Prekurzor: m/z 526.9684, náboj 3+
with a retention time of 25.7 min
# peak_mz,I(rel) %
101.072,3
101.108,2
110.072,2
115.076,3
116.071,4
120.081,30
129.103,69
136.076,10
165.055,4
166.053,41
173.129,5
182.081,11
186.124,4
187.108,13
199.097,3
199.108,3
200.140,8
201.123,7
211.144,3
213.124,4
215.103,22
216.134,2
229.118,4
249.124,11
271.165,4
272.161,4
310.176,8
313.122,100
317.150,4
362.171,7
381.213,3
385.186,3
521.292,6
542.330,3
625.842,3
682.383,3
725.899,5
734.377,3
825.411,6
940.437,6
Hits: {"KSLAAATGKQELAKY": 0.90}
Calculated monoisotopic mass: 1577.8777 Da
Precursor mass error: +3.6 ppm
Explained intensity: 15%
Bonds covered: 7 of 14
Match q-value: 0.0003
Source protein: Somatostatin (Sst, P60041)
Protein's organism: Mus musculus
Precursor neutral mass: 1577.883 Da
Order not fixed by the main ion series: T7-L12
Matched peaks:
y1+	182.081
y2+	310.176
y3+	381.213
y12++	625.842
y13++	682.383
y14++	725.899
b2+	216.134
b6+	542.330
y6-NH3+	734.377
b2-NH3+	199.108
a1+	101.108
precursor-NH3+++	521.292
immonium Q	101.072
immonium Y	136.076

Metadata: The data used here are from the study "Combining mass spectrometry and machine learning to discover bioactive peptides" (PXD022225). Organism: Mus musculus. Experimental condition: material: brain; strain: C57BL/KS; genotype: Lepr db/+; health: lean control; time: age 15 weeks. The spectra come from peptides that were not subjected to protease digestion. Fragmentation | HCD.